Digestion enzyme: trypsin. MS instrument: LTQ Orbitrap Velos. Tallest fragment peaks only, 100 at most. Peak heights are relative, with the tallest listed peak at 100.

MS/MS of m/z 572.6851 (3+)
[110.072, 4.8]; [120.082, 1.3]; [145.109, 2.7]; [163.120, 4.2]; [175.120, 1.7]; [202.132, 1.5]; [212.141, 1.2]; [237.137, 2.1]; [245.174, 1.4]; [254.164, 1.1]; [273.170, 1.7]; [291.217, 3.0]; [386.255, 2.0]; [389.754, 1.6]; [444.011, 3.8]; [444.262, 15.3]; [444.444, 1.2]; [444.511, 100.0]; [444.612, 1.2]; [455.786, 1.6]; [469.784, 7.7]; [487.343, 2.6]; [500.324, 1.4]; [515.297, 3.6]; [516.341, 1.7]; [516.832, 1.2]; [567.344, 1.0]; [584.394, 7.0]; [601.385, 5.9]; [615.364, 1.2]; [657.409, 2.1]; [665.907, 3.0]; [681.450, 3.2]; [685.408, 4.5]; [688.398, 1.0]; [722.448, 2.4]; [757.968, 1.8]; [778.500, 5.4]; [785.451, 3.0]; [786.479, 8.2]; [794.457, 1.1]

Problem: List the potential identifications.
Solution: [iTRAQ4plex]-GALEGLPRPPPPVK[iTRAQ4plex]
Posterior probability: 0.99
Other candidates: none

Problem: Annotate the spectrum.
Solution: 469.784 b8^2; 584.394 y4; 601.385 y10^2; 778.500 y6; 685.408 b6; 515.297 b4; 681.450 y5; 291.217 y1; 665.907 y11^2; 145.109 cleaved tag; 487.343 y3; 722.448 y12^2; 657.409 a6; 386.255 b3; 757.968 y13^2; 273.170 b2; 389.754 y6^2; 202.132 b1; 245.174 a2; 615.364 b11^2

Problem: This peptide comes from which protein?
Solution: Xaa-Arg dipeptidase (PM20D2, Q8IYS1), residues 142 to 155.

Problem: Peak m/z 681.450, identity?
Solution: m/z 681.450 is due to y5, that is, the last 5 residues (PPPVK), charge 1+.